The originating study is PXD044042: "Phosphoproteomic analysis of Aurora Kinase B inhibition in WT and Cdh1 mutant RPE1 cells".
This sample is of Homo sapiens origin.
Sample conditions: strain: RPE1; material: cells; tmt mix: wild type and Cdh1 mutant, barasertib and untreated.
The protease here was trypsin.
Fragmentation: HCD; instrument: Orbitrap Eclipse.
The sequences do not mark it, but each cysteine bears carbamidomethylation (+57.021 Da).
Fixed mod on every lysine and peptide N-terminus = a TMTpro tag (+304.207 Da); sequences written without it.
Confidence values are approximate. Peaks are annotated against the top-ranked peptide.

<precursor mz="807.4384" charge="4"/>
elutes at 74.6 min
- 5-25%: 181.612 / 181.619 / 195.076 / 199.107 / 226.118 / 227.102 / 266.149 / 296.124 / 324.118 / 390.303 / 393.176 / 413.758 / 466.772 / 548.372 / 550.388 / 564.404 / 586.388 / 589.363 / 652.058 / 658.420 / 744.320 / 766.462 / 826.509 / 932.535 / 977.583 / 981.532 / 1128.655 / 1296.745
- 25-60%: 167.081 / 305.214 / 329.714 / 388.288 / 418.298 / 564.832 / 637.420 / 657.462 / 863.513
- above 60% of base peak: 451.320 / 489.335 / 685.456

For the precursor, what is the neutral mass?
3225.724 Da [(m/z − 1.00728) × 4].

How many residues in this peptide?
A total of 21 residues.

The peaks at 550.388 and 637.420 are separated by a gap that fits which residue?
The gap is 87.032, which matches serine (S), residue mass 87.032.

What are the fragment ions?
y1 451.320; y2 550.388; y3 637.420; y4 766.462; y5 863.513; b1 418.298; b2 489.335; b3 586.388; b4 685.456; y6-98 932.535; y6-98^2+ 466.772; y8-98 1128.655; y8-98^2+ 564.832; y10-98 1296.745; y13-98^2+ 977.583; a1 390.303; a4 657.462; int(PE-28) 199.107; int(PQ) 226.118; int(PE) 227.102; int(PAP) 266.149; int(PQK) 658.420; int(PQKPA) 826.509; cleaved tag 305.214

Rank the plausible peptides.
1. LAPVPS[+79.9663]PEPQKPAPVS[+79.9663]PESVK (0.99)

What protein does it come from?
Chromosome alignment-maintaining phosphoprotein 1 (CHAMP1, Q96JM3), residues 199 to 219.